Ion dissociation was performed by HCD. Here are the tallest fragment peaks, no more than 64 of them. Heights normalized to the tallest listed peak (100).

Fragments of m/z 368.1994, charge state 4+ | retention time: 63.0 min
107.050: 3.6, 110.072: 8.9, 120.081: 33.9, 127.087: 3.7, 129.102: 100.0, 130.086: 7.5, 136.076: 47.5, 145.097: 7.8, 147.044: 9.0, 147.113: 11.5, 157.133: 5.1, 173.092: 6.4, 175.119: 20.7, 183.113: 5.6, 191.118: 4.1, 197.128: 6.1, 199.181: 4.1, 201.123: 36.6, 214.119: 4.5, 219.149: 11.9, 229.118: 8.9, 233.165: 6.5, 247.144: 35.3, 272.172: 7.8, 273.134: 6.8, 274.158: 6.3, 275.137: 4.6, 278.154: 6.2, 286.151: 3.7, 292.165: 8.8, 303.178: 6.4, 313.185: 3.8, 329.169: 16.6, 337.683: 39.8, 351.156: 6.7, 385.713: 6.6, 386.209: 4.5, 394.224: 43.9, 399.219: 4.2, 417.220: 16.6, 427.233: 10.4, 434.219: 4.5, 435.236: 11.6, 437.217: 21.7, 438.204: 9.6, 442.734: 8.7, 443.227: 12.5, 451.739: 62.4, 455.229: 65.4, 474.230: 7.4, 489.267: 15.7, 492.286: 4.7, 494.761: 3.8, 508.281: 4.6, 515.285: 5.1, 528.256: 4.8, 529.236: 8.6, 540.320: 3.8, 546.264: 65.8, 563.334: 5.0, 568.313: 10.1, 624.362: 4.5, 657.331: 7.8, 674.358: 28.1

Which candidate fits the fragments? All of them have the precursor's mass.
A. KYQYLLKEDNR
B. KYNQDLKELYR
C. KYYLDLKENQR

KYYLDLKENQR, choice C. Number of matched b and y ions: 3 for A, 2 for B and 12 for C.

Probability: 99%
Assignments: 136.076 -> Imm-Y, 175.119 -> y1, 201.123 -> int LD-CO, 229.118 -> int LD, 274.158 -> b2-H2O, 275.137 -> b2-NH3, 286.151 -> y2-NH3, 292.165 -> b2, 303.178 -> y2, 329.169 -> y5-NH3++, 337.683 -> y5++, 385.713 -> y6-NH3++, 394.224 -> y6++, 417.220 -> y3, 427.233 -> a3, 437.217 -> b3-H2O, 438.204 -> b3-NH3, 442.734 -> y7-H2O++, 443.227 -> y7-NH3++, 451.739 -> y7++, 455.229 -> b3, 508.281 -> y8++, 528.256 -> y4-H2O, 529.236 -> y4-NH3, 540.320 -> a4, 546.264 -> y4, 568.313 -> b4, 657.331 -> y5-NH3, 674.358 -> y5